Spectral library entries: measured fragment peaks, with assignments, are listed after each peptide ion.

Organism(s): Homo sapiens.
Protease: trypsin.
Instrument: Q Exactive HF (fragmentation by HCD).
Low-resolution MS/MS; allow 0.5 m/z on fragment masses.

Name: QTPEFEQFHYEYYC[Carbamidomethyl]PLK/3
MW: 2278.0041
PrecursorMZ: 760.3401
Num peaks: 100
129.16 41 y(1)-H2O
130.13 38
133.08 22
136.06 51 imm. Y
140.15 58
147.19 48 y(1)
149.19 19
157.13 57
158.10 21
167.11 19
175.14 25
183.14 25
184.13 40
185.14 83
186.17 34
187.14 17
199.14 46
201.15 17
202.19 27 a(2)
211.19 17
212.18 32 b(2)-H2O
213.15 29
215.14 21
216.18 24
225.22 19
227.18 42
229.18 16
230.11 20 b(2)
235.15 16
241.06 23
244.23 16
258.19 31
259.08 22
263.10 46
266.20 53
277.09 15
284.10 35
286.19 16
292.10 16
299.08 30 a(3)
301.17 27
314.18 26
315.24 16
341.15 31
343.10 17
355.12 16
357.24 56 y(3)
358.24 29
369.20 30
371.24 15
374.17 18
381.18 22
385.18 16
387.20 21
399.26 15
415.21 15
436.19 17
462.34 16
469.19 19
470.24 16
480.18 26
517.25 21 y(4)
540.24 17
546.39 19
551.27 23
565.19 29
566.29 28
604.34 29
616.35 38
636.84 20 y(9)(2+)
661.40 27
678.35 30
679.32 34
680.26 19
777.49 22
778.47 47
783.53 16
848.52 69
849.49 100
850.52 25
851.30 30
934.72 19
947.60 27
948.57 62
949.55 24
972.45 18 y(7)
977.36 18
1075.52 18
1076.61 34
1077.63 20
1127.49 15
1135.44 25 y(8)
1136.47 20 y(8)+i
1205.71 27
1246.71 16
1272.60 16 y(9)
1273.56 18
1274.59 17
1334.80 19
1335.75 16
Certainty: 0.99

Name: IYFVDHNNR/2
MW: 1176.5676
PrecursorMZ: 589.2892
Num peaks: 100
120.35 11
129.13 20
130.24 11
136.08 52 imm. Y
157.14 29 y(1)-H2O
158.07 18
159.01 21
160.08 10
169.23 7
171.11 13
175.13 100 y(1)
176.16 21
185.16 9
186.10 9
189.17 8
200.14 17
201.18 12
203.14 36
204.18 10
219.24 13
226.23 9
228.18 10
229.11 13
244.12 19
247.20 14
249.17 43 a(2)
255.08 11
258.17 9
259.25 11 b(2)-H2O
267.64 15
271.00 10
272.09 8
277.17 35 b(2)
283.29 17
286.18 14
289.23 7 y(2)
302.27 12
304.22 10
311.12 9
327.17 11
328.15 17 y(5)(2+)
341.25 28
343.31 7
344.25 25
345.16 36
355.30 9
358.13 8
361.19 9
368.55 8
373.34 9
375.42 8
377.57 18
378.30 8
380.30 8
384.49 22
386.34 8
388.28 8
403.24 12 y(3)
415.18 14
426.51 8
433.27 7
442.20 10
450.13 13
451.19 20 y(7)(2+)
458.32 9
460.31 9
468.24 8
471.23 8
474.43 8
475.29 8
483.52 10
516.26 31
517.31 17
518.15 8
532.70 15
540.24 60 y(4)
545.20 9
547.29 8
554.24 14
555.22 8
557.28 9
559.52 10
571.28 23
572.27 76
580.24 10 precursor-H2O(2+)
655.31 40 y(5)
680.32 19
681.34 29
751.47 8
754.30 33 y(6)
767.46 12
768.38 30
868.49 9
869.59 21
870.48 10
901.45 66 y(7)
902.37 13 y(7)+i
1047.45 9 y(8)-NH3
1048.51 16
1064.57 14 y(8)
Certainty: 0.99